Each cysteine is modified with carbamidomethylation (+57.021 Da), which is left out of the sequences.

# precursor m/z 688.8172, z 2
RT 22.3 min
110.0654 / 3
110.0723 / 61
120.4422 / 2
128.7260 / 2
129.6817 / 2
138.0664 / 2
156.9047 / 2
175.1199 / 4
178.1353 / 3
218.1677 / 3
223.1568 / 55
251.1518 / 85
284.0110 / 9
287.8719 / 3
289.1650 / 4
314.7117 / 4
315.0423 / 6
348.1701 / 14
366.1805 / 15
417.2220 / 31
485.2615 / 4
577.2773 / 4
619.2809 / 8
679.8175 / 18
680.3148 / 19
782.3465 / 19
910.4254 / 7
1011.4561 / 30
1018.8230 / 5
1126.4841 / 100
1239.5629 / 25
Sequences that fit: {"HLDTQYSDQNR": "99%"}
PTMs: none
Chemical formula: C56H85N19O22
Monoisotopic mass: 1375.6117 Da
Precursor error: +5.9 ppm
From protein: Toll-like receptor 5 (TLR5, O60602)
Location: 714-724
Taxon: Homo sapiens
Residues the ladder does not order: T4-Q5, S7-D8
Peak annotations: y1 +R = 175.12; y2 +N = 289.17; y3 +Q = 417.22; y5 +SD = 619.28; y6 +Y = 782.35; y8 +TQ = 1011.46; y9 +D = 1126.48; y10 +L = 1239.56; b2 +HL = 251.15; b3 +D = 366.18; b3-H2O = 348.17; b5-H2O = 577.28; a2 = 223.16; precursor-H2O^2+ = 679.82; Imm-H = 110.07; precursor-H2O^2+ isotope = 680.31

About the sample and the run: Organism(s): Homo sapiens. The sample was digested using trypsin. For these spectra the fragmentation method was HCD.